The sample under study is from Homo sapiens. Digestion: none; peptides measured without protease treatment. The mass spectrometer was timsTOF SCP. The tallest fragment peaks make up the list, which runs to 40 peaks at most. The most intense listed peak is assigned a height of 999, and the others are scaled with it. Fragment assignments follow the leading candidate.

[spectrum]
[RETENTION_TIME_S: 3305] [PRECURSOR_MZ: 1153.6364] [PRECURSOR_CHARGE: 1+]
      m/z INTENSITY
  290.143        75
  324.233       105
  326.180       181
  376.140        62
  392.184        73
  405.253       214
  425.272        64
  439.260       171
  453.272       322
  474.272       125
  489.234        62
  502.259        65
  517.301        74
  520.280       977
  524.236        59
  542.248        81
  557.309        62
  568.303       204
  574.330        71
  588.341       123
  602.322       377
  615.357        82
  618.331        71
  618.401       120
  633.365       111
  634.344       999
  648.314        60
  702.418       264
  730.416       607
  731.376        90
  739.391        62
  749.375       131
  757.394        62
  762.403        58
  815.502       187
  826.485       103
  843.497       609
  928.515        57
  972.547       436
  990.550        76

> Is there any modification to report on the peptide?
No modifications to list.

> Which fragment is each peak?
ion	m/z
PLL internal	324.233
LYD internal	392.184
b3	405.253
DPLL internal	439.260
PLLE internal	453.272
LYDP internal	489.234
b4-H2O	502.259
b4	520.280
y5	634.344
a6	702.418
b6	730.416
y6-H2O	731.376
y6	749.375
a7	815.502
b7-NH3	826.485
b7	843.497
b8	972.547

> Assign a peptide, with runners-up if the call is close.
* KLYDPLLEY (confidence 99%)

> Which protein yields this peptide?
Phosphatidylinositol-3,5-bisphosphate 3-phosphatase MTMR2 (MTMR2, Q13614), residues 207 to 215.

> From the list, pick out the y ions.
y5 and y6.